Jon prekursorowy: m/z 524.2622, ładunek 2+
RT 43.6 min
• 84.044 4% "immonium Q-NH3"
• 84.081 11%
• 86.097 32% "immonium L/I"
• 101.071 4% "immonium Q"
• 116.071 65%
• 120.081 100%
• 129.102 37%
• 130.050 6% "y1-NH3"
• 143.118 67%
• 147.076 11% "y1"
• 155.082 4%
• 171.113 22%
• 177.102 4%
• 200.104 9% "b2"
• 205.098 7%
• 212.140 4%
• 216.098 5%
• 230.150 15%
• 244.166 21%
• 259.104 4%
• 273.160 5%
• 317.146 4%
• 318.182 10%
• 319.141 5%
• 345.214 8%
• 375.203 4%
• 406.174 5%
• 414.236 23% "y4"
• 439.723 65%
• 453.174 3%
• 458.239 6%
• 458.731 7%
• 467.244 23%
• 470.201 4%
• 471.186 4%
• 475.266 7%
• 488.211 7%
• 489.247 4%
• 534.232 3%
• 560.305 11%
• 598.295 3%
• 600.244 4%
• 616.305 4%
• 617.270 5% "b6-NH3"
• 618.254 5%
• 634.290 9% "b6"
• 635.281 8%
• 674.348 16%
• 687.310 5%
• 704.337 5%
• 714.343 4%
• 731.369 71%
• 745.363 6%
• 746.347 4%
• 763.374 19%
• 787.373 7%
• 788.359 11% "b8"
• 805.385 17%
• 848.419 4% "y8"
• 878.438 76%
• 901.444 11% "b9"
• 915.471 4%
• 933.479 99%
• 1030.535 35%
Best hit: AQLSSM(+15.99)PGLQ (90%)
Elemental formula: C43H74N12O16S | Matched intensity: 12% | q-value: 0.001 | Organism: Homo sapiens | Residues the ladder does not order: A1-Q2, L3-M6, P7-G8
Looks chimeric with: GLFGNSQTKP/2 at m/z 524.78, with y1 116.071, b2 171.113, y2 244.166, b3 318.182, y3 345.214, b4 375.203, b5 489.247, y5 560.305, y6 674.348, b7 704.337, y7 731.369, b8 805.385, y8 878.438, b9 933.479

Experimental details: This one is from Homo sapiens. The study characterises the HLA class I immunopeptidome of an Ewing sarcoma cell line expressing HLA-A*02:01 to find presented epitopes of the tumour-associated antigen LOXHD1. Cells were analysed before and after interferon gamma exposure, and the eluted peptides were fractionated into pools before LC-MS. Sample details: run type: fraction series; strain: SK-N-MC expressing HLA-A*02:01; material: cells; health: Ewing sarcoma; treatment: untreated; extract: HLA class I peptides (bb7.2 immunoprecipitation); fraction: 7. No protease was added before measurement. Recorded on Orbitrap Fusion.